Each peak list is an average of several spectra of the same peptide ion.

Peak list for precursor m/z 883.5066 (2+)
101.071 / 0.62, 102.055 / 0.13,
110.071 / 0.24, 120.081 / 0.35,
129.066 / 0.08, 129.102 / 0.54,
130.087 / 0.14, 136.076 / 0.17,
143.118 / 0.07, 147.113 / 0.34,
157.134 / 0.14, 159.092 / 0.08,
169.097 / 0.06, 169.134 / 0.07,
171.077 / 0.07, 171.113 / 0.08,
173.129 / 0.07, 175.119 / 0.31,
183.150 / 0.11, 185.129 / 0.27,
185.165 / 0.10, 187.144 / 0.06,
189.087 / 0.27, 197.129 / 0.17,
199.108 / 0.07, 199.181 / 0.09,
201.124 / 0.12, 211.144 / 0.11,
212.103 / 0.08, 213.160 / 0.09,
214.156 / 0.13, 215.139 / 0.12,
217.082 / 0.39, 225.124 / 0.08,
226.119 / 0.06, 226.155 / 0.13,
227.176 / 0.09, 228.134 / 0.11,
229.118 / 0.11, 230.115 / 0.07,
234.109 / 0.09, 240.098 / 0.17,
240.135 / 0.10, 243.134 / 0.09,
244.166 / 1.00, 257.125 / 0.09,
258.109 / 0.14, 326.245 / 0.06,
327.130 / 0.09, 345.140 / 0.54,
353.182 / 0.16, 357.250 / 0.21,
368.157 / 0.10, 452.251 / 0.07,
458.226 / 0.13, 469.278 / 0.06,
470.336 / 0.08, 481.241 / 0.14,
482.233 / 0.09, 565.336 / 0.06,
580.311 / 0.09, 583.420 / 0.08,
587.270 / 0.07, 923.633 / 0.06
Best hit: SEQLEQQLQVLLLPK
Posterior probability: 99%
PTMs: none
Monoisotopic mass: 1764.9985 Da
Matched intensity: 49%
Source protein: Peptide chain release factor RF1 (prfA, P0A7I0)
Order taken from the database: S1-E2, L8-V10
Labelled peaks: y2 at 244.166; immonium Q at 101.071; y1-H2O at 129.102; b3 at 345.140; b2 at 217.082; y1 at 147.113; a2 at 189.087; y3 at 357.250; y1-NH3 at 130.087; b4 at 458.226; y2-H2O at 226.155; immonium E at 102.055; b3-H2O at 327.130; y5 at 583.420; y4 at 470.336; b5 at 587.270; int. QLQV at 469.278; y8 at 923.633; int. VLL at 326.245

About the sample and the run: Material from Escherichia coli was analysed. Fragmentation by HCD.